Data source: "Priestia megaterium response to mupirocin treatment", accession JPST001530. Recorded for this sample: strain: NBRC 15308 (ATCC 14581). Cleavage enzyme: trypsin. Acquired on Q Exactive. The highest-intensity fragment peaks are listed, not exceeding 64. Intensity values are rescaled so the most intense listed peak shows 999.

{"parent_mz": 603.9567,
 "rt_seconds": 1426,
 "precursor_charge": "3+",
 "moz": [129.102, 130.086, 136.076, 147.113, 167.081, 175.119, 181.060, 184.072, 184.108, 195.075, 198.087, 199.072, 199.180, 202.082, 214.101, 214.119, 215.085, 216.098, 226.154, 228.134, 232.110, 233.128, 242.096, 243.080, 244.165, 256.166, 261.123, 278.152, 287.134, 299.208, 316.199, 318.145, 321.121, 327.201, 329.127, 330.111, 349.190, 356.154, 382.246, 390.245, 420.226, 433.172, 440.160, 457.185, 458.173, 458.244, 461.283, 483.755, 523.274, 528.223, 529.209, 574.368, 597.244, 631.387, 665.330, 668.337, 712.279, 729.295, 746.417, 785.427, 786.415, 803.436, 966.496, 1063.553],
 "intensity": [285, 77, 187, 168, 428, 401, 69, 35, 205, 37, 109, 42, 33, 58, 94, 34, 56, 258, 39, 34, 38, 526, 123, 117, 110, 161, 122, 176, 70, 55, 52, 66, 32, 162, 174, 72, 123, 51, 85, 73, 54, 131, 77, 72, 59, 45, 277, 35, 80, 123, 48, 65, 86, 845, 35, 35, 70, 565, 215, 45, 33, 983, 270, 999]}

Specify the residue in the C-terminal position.
Arginine, R.

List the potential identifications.
QMSQASNPYGDGLASKR
ID confidence: high

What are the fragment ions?
175.119 (y(1)), 390.245 (y(3)), 461.283 (y(4)), 574.368 (y(5)), 631.387 (y(6)), 316.199 (y(6)²⁺), 746.417 (y(7)), 803.436 (y(8)), 966.496 (y(9)), 483.755 (y(9)²⁺), 1063.553 (y(10)), 668.337 (y(13)²⁺), 785.427 (y(8)-H2O), 786.415 (y(8)-NH3), 523.274 (y(10)-H2O²⁺), 242.096 (b(2)-H2O), 243.080 (b(2)-NH3), 329.127 (b(3)-H2O), 330.111 (b(3)-NH3), 457.185 (b(4)-H2O), 458.173 (b(4)-NH3), 528.223 (b(5)-H2O), 529.209 (b(5)-NH3), 729.295 (b(7)-H2O), 232.110 (a(2)), 184.072 (SN-H2O internal), 198.087 (SQ-H2O internal), 202.082 (SN internal), 216.098 (SQ internal), 233.128 (PY-CO internal), 261.123 (PY internal), 287.134 (SQA internal), 318.145 (PYG internal), 433.172 (PYGD internal), 136.076 (imm(Y))